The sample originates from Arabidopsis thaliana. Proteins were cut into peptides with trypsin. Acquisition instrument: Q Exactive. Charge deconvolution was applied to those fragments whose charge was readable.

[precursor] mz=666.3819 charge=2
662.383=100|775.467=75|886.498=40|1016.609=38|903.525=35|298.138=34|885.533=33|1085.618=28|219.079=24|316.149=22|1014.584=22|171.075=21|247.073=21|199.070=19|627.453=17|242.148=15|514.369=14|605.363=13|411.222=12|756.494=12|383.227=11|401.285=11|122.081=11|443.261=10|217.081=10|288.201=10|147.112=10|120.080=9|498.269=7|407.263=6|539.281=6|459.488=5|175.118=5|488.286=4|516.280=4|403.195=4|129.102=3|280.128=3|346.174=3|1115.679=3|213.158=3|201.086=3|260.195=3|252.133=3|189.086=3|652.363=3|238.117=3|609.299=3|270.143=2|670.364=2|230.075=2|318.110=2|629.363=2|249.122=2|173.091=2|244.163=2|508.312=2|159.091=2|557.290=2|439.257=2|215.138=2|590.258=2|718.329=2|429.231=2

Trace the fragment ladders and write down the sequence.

From precursor m/z 666.3819 and charge 2+, the neutral mass comes to 1330.749 Da.

y-ion series, C-terminus onward, starting at 19.018 (water plus a proton):
y1 147.112: +128.094 = K
y2 260.195: +113.083 = L/I
y3 407.263: +147.068 = F
y4 508.312: +101.049 = T
y5 605.363: +97.051 = P
y6 662.383: +57.020 = G
y7 775.467: +113.084 = L/I
y8 903.525: +128.058 = Q
y9 1016.609: +113.084 = L/I
y10 1115.679: +99.070 = V
From the final y ion to the whole peptide (MH+): 216.08 = maybe C + L/I, or D + T, or E + S; order not shown

With a proton (1.007) as the starting point, the b ladder from the N-terminus reads:
b2 217.081: +216.074 = maybe C + L/I, or D + T, or E + S; order not shown
b3 316.149: +99.068 = V
b4 429.231: +113.082 = L/I
b5 557.290: +128.059 = Q

So far the sequence reads (216.074 Da)VLQLGPTFLK, with masses in place of the unread parts. Mass does not tell L from I, so L stands for either.

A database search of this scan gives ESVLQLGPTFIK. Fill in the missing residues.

- ES: calculated 216.075, observed 216.074
Total: 1330.750 Da calculated, 1330.749 Da from the precursor.

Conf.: 99%
Annotation: 147.112 y1, 260.195 y2, 407.263 y3, 508.312 y4, 605.363 y5, 662.383 y6, 775.467 y7, 903.525 y8, 1016.609 y9, 1115.679 y10, 217.081 b2, 316.149 b3, 429.231 b4, 557.290 b5, 129.102 y1-H2O, 886.498 y8-NH3, 443.261 y8-H2O++, 199.070 b2-H2O, 298.138 b3-H2O, 411.222 b4-H2O, 539.281 b5-H2O, 652.363 b6-H2O, 189.086 a2, 213.158 internal VL, 242.148 internal LQ, 249.122 internal TF, 346.174 internal PTF, 403.195 internal GPTF, 120.080 Imm-F